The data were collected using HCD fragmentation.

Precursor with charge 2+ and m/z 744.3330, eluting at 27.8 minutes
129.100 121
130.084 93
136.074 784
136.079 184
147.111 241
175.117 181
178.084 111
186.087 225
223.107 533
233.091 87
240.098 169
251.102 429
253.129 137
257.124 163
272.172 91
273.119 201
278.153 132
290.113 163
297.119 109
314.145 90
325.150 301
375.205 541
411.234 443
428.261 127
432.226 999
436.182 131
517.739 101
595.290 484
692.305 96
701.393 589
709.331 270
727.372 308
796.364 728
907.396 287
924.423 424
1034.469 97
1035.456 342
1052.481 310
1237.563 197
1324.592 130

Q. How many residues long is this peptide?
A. The peptide is 13 residues long.

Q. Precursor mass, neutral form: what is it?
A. 1486.651 Da, where the mass equals 2 times (m/z − 1.00728).

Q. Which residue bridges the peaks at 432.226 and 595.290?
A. The residue mass of tyrosine (Y) is 163.063, which matches the gap of 163.064.

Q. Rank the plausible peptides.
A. YSGQQQSNYGPMK - very high

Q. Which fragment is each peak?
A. 129.100 y1-H2O | 130.084 y1-NH3 | 136.074 imm Y | 147.111 y1 | 186.087 internal GQ | 223.107 a2 | 233.091 b2-H2O | 251.102 b2 | 257.124 internal QQ | 273.119 internal SGQ | 278.153 y2 | 290.113 b3-H2O | 314.145 internal GQQ | 375.205 y3 | 432.226 y4 | 436.182 b4 | 517.739 y9-H2O²⁺ | 595.290 y5 | 692.305 b6 | 709.331 y6 | 796.364 y7 | 907.396 y8-NH3 | 924.423 y8 | 1034.469 y9-H2O | 1035.456 y9-NH3 | 1052.481 y9 | 1237.563 y11 | 1324.592 y12

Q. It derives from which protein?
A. Heterogeneous nuclear ribonucleoprotein A3 (HNRNPA3, P51991), residues 335 to 347.